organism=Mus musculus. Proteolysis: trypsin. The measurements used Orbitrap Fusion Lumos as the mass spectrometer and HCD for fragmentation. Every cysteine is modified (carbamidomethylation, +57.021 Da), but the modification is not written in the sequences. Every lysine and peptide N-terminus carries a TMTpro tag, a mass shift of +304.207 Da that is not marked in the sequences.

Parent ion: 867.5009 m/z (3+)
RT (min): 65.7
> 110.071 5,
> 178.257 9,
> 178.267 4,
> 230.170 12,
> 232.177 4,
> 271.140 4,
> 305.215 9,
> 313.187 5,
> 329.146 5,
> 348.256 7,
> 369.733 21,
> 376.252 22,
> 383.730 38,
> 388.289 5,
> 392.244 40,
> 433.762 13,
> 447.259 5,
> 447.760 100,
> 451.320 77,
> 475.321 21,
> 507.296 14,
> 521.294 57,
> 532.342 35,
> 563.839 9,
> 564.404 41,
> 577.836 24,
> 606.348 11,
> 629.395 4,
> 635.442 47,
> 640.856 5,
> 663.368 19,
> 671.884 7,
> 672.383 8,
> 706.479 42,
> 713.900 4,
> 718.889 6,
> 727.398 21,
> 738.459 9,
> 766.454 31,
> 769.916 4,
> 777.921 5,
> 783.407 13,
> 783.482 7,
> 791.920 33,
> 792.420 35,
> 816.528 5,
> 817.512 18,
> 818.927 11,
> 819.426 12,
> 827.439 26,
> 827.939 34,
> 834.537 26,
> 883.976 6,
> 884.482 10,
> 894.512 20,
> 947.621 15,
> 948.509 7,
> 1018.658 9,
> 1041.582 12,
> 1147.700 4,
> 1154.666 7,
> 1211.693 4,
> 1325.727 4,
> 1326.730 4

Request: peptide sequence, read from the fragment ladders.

Precursor m/z 867.5009, charge 3+, neutral mass 2599.481 Da.

y ions read from the C-terminal end; the starting point is water plus a proton (19.018):
y1 451.320: +432.302 = K(+304.21)
y2 564.404: +113.084 = L/I
y3 635.442: +71.038 = A
y4 706.479: +71.037 = A
y5 834.537: +128.058 = Q
y6 947.621: +113.084 = L/I
y7 1018.658: +71.037 = A
y8 1147.700: +129.042 = E
Final y -> MH+: 1452.79 = a stretch that the mass alone does not identify

b ladder, read from the N-terminal end, beginning with a proton (1.007):
b1 376.252: +375.245 = A with the terminal +304.21
b2 475.321: +99.069 = V
b3 532.342: +57.021 = G
b4 629.395: +97.053 = P
b5 766.454: +137.059 = H
b6 894.512: +128.058 = Q
b7 1041.582: +147.070 = F
b8 1154.666: +113.084 = L/I
b9 1211.693: +57.027 = G
b10 1325.727: +114.034 = N

The complement of y 1147.700 lies 128.07 from b 1325.727: Q

The peptide comes out as AVGPHQFLGNQEAIQAAIK, calculated mass 2599.473 Da. The steps do not tell L from I, so the letters chosen there are not shown by the ladders.

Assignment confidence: high
Peak identities: [(110.071, "imm. H"), (271.140, "internal-QAA"), (305.215, "intact tag"), (313.187, "internal-AIQ"), (329.146, "internal-QEA"), (348.256, "a1"), (376.252, "b1"), (383.730, "b5^2+"), (447.760, "b6^2+"), (451.320, "y1"), (475.321, "b2"), (521.294, "b7^2+"), (532.342, "b3"), (564.404, "y2"), (577.836, "b8^2+"), (606.348, "b9^2+"), (629.395, "b4"), (635.442, "y3"), (663.368, "b10^2+"), (706.479, "y4"), (718.889, "b11-17^2+"), (727.398, "b11^2+"), (738.459, "a5"), (766.454, "b5"), (783.407, "b12-17^2+"), (791.920, "b12^2+"), (792.420, "b12^2+ M+1"), (817.512, "y5-17"), (818.927, "b13-17^2+"), (819.426, "b13-17^2+ M+1"), (827.439, "b13^2+"), (827.939, "b13^2+ M+1"), (834.537, "y5"), (883.976, "b14^2+"), (884.482, "b14^2+ M+1"), (894.512, "b6"), (947.621, "y6"), (1018.658, "y7"), (1041.582, "b7"), (1147.700, "y8"), (1154.666, "b8"), (1211.693, "b9"), (1325.727, "b10"), (1326.730, "b10 M+1")]